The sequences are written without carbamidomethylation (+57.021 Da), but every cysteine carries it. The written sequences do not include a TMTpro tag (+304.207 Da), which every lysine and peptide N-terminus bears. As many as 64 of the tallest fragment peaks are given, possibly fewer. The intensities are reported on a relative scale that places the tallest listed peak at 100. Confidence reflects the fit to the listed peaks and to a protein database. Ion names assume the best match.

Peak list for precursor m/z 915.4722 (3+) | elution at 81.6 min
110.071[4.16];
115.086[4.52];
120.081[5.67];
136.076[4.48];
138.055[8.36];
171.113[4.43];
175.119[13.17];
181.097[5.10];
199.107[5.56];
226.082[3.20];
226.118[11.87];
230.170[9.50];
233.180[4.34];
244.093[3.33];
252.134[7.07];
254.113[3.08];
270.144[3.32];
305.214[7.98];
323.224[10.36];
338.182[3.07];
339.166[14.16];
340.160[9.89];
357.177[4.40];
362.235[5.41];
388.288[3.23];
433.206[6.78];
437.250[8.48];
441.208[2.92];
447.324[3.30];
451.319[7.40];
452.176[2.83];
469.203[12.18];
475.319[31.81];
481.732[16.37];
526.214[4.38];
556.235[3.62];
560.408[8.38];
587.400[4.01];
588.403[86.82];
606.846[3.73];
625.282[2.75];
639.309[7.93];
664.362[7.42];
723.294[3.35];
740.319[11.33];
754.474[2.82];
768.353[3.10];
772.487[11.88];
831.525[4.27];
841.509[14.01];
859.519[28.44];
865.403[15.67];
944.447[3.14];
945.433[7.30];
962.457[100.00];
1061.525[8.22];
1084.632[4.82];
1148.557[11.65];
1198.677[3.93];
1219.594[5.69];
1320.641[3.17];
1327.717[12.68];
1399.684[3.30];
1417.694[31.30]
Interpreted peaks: y1 175.12 | y2 338.18 | y3 437.25 | y5 639.31 | y6 768.35 | y7 865.40 | y7++ 433.21 | y8 962.46 | y8++ 481.73 | y9 1061.53 | y10 1148.56 | y11 1219.59 | y12 1320.64 | y13 1417.69 | b1 362.24 | b2 475.32 | b3 588.40 | b5 772.49 | b6 859.52 | b8 1084.63 | b9 1198.68 | b10 1327.72 | y8-H2O 944.45 | y8-NH3 945.43 | y13-H2O 1399.68 | b5-H2O 754.47 | b6-H2O 841.51 | a2 447.32 | a3 560.41 | a6 831.53 | int. PT-CO 171.11 | int. PT-H2O 181.10 | int. PT 199.11 | int. NE-H2O 226.08 | int. PQ 226.12 | int. NE 244.09 | int. PTA-H2O 252.13 | int. PTA 270.14 | int. PQN 340.16 | int. PTAS 357.18 | int. PQNE 469.20 | int. PPESD 526.21 | int. PPESDV 625.28 | immonium Y 136.08 | cleaved tag 305.21
Best candidate: GLIPSSPQNEPTASVPPESDVYR (confident)
Modified residues: only the fixed ones
Molecular formula: C114[13C]7H191N29[15N]2O41
Monoisotopic mass: 2743.3989 Da
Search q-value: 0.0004
Measured neutral mass: 2743.395 Da
Order not fixed by the main ion series: P4-S5, P7-Q8, S19-D20

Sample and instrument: The sample was obtained from Homo sapiens. The digest was prepared with trypsin. Recorded with HCD fragmentation (instrument: Orbitrap Exploris 480).